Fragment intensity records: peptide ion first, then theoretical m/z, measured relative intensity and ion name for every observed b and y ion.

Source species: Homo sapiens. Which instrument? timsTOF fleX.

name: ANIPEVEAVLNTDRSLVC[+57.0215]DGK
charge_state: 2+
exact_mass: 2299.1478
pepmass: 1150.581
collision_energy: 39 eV
mz: [923.483, 934.477, 1150.552, 1150.610, 1377.679, 1547.785]
y: [52, 18, 100, 11, 12, 12]
ann: ["b9", "y8", "y10", "b11", "y12", "y14"]

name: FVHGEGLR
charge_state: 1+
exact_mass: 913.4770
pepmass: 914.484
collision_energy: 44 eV
mz: [345.224, 441.224, 474.267, 570.267, 627.289]
y: [100, 23, 53, 45, 57]
ann: ["y3", "b4", "y4", "b5", "b6"]

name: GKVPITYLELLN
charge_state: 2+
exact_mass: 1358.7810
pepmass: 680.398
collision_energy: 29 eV
mz: [285.192, 359.229, 382.245, 488.271, 495.329, 596.377, 601.356, 759.440, 865.467, 872.524, 978.551, 1001.567, 1075.603, 1114.651, 1227.735]
y: [40, 41, 39, 42, 100, 30, 48, 26, 52, 6, 48, 69, 14, 58, 29]
ann: ["b3", "y3", "b4", "y4", "b5", "b6", "y5", "b7", "y7", "b8", "y8", "b9", "y9", "b10", "b11"]

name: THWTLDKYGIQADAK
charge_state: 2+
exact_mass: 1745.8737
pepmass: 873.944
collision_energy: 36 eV
mz: [639.325, 645.357, 702.378, 754.352, 865.441, 993.536, 1108.563, 1215.616, 1508.774, 1529.738]
y: [83, 38, 66, 75, 100, 75, 46, 15, 97, 17]
ann: ["b5", "y6", "y7", "b6", "y8", "y9", "y10", "b10", "y13", "b13"]